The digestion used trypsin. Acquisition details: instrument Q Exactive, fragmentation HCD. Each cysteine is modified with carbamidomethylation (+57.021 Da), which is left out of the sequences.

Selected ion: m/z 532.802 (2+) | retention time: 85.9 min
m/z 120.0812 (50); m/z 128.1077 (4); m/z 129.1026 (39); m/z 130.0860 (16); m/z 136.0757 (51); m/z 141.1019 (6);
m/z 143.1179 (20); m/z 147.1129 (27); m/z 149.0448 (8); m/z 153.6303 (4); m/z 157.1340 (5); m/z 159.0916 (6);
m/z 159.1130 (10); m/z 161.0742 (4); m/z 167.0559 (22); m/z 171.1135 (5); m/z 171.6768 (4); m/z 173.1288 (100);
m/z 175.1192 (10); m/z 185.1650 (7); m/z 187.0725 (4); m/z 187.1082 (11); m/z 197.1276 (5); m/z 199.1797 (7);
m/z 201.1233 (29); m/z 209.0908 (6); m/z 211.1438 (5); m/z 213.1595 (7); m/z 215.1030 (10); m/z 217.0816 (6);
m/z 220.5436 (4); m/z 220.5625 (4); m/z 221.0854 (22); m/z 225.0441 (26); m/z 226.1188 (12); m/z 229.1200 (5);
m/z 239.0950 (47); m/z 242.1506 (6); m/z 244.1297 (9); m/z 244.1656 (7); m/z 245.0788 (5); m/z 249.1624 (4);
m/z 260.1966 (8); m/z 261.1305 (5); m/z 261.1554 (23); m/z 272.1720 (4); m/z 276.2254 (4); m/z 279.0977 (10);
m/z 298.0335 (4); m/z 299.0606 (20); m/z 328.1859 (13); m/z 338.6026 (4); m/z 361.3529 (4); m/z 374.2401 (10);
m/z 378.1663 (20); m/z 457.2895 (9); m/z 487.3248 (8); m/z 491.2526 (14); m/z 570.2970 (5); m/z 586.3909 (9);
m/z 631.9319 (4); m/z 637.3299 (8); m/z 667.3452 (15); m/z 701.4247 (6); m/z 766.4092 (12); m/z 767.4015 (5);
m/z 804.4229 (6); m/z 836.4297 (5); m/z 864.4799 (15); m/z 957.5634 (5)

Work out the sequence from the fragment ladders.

Precursor neutral mass is 1063.589 Da (m/z 532.802, charge state 2+).

y fragments, read from the C-terminus, starting with one water and one proton (19.018):
y1 147.1129: +128.0951 = K
y2 261.1554: +114.0425 = N
y3 374.2401: +113.0847 = L/I
y4 487.3248: +113.0847 = L/I
y5 586.3909: +99.0661 = V
y6 701.4247: +115.0338 = D
y7 864.4799: +163.0552 = Y
Beyond the last y ion, up to the whole peptide (MH+): 200.12 = possibly L/I + S, or T + V (order not shown)

Sequence with mass gaps: (200.12 Da)YDVLLNK. Read L as L or I.

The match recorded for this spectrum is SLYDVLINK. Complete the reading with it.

- SL: calculated 200.116, observed 200.12
The peptide's calculated mass is 1063.591 Da.

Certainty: confident
Assigned peaks:
* 147.1129 = y1
* 261.1554 = y2
* 374.2401 = y3
* 487.3248 = y4
* 244.1656 = y4 2+
* 586.3909 = y5
* 701.4247 = y6
* 864.4799 = y7
* 201.1233 = b2
* 129.1026 = y1-H2O
* 130.0860 = y1-NH3
* 244.1297 = y2-NH3
* 173.1288 = a2
* 328.1859 = internal-DVL
* 378.1663 = internal-YDV
* 491.2526 = internal-LYDV
* 136.0757 = imm. Y